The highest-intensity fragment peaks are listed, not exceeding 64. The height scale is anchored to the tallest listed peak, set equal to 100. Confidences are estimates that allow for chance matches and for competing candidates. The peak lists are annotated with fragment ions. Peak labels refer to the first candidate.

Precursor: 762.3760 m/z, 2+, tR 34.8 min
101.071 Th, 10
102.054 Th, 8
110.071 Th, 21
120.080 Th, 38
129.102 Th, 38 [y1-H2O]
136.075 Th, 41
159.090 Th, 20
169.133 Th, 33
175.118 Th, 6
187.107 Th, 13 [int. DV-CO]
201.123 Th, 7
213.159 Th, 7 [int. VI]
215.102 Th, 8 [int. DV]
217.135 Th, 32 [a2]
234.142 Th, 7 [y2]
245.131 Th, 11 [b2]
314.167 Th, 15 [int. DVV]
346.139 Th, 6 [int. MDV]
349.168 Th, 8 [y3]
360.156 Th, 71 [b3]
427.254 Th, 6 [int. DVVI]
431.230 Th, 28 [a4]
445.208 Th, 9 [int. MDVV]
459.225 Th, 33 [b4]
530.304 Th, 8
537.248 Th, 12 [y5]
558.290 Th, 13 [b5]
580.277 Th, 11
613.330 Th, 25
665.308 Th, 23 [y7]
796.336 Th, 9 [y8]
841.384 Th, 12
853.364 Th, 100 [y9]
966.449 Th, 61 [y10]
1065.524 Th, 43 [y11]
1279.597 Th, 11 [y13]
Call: LMDVVIGMGASTDSK
Estimated probability: 0.99
Alternative assignments: none
Modified residues: none
Formula: C63H110N16O23S2
Theoretical neutral mass: 1522.7371 Da
Error: +0.2 ppm
Cleavages seen: 10 of 14
Neutral mass: 1522.737 Da
Order not shown by the fragments: L1-M2, G9-A10, S11-T12, S14-K15

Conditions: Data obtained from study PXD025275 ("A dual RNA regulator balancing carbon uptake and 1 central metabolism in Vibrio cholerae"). Sample from Vibrio cholerae O1 biovar El Tor str. N16961. Co-immunoprecipitation proteomics to identify proteins binding the small protein VcdP in Vibrio cholerae. Wild-type cells carrying an empty vector control or a SPA-tagged VcdP over-expression plasmid were pulled down with anti-FLAG antibody, in three replicates each. Sample details: material: cell lysate immunoprecipitate; genotype: wild type with empty vector control; treatment: anti-FLAG pull-down; medium: LB; time: mid-log phase. Digestion: trypsin. For these measurements the instrument was Q Exactive Plus and fragmentation was done by HCD.